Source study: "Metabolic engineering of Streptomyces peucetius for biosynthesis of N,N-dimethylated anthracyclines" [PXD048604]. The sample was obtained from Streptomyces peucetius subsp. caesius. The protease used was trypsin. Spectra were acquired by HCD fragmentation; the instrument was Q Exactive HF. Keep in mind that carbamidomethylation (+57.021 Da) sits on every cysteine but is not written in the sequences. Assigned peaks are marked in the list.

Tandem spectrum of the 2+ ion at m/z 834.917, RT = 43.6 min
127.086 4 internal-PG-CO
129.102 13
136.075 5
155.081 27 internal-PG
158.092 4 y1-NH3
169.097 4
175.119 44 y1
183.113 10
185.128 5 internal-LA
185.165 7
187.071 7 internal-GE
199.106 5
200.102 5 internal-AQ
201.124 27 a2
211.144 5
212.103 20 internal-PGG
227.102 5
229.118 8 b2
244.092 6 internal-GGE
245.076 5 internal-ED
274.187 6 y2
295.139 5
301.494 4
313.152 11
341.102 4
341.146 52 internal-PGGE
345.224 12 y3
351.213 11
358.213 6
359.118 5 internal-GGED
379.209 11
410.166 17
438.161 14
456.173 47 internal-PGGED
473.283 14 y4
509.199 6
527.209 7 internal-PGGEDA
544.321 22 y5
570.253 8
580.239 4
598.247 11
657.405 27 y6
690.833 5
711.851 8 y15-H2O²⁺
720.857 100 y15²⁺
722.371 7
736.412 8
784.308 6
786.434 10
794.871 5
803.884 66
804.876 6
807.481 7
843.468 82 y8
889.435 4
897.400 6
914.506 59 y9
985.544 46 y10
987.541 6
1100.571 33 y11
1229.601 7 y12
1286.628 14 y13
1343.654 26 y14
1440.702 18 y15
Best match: EVPGGEDAAGELAQAVR
Reliability: firm, 99%
PTMs: none; Molecular formula: C69H113N21O27; Cleavages seen: 14 of 16; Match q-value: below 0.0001; Source protein: LemA family protein (OGH68_06265, A0ABY6IKI2); Organism: Streptomyces peucetius; Observed mass: 1667.819 Da; Stretches of unproven order: E1-V2, G10-E11